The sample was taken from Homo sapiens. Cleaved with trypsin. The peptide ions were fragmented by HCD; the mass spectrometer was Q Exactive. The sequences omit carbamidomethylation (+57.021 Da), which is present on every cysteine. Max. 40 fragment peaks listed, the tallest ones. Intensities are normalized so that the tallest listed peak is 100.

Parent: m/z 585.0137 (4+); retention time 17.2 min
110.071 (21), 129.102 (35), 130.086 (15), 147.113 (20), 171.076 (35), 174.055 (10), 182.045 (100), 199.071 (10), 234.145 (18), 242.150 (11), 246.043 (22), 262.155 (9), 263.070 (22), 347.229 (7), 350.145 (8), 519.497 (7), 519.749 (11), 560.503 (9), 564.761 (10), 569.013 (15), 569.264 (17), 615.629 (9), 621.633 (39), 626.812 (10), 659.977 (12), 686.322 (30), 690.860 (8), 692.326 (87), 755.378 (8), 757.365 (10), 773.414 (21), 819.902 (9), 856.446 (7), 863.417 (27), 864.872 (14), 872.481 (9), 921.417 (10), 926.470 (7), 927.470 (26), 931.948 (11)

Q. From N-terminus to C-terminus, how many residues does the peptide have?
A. The peptide has 19 residues.

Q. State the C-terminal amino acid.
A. It is lysine (K).

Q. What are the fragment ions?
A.
imm(H): 110.071
y1-H2O: 129.102
y1-NH3: 130.086
y1: 147.113
b2-CH4SO: 199.071
y2: 234.145
b2: 263.070
y3: 347.229
int PDH: 350.145
y17^4: 519.497
y17^4 iso1: 519.749
precursor-CH4SO^4: 569.013
precursor-CH4SO^4 iso1: 569.264
y15^3: 621.633
y10^2: 626.812
y16^3: 659.977
y11^2: 690.860
y17^3: 692.326
y12^2: 755.378
y13^2: 819.902
y14^2: 863.417
y15^2: 931.948

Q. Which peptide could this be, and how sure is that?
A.
1. DM(+15.99)PDHSEEKEQFRESELSK 99%